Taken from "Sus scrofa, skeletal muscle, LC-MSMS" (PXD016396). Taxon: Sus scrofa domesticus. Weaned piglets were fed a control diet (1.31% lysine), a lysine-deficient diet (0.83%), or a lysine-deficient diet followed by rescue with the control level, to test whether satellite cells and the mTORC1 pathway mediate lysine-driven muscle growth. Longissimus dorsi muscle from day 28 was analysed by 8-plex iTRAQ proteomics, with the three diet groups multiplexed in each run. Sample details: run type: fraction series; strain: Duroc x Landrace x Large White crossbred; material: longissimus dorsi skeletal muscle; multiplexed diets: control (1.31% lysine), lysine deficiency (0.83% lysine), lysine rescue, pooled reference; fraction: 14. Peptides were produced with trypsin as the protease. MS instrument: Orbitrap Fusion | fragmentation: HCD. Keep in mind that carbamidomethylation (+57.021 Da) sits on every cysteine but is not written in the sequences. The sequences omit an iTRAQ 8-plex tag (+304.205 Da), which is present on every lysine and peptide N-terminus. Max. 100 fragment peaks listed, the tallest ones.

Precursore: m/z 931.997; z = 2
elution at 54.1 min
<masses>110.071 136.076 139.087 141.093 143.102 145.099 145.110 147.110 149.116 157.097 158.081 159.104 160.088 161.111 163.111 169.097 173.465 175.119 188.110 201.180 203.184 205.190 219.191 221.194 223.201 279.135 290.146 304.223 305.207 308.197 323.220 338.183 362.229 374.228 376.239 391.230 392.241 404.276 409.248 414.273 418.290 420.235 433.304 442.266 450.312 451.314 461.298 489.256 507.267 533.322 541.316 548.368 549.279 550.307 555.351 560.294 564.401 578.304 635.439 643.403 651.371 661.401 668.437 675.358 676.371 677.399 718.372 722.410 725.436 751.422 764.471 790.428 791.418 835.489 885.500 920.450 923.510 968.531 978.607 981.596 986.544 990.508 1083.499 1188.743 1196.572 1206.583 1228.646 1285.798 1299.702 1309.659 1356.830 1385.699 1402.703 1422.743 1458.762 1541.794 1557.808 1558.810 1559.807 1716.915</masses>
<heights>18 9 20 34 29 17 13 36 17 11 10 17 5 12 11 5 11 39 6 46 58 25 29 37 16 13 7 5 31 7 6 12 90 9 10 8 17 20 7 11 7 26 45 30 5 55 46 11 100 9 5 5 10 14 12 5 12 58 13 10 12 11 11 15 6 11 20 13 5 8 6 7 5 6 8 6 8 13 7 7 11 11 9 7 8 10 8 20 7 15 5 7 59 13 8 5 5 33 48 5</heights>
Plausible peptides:
1) GVPVSEAECTALGLR | 90%
Modifications: only the fixed ones | Molecular formula: C72[13C]7H135N22[15N]O26S | Calculated mass: 1861.9875 Da | Measured neutral mass: 1861.979 Da | Stretches of unproven order: G1-V2, P3-V4, S5-E6, A7-E8, C9-L14
Identified fragments:
- y1, 175.119
- a2, 433.304
- y7, 790.428
- y9, 990.508
- y11, 1206.583
- y13, 1402.703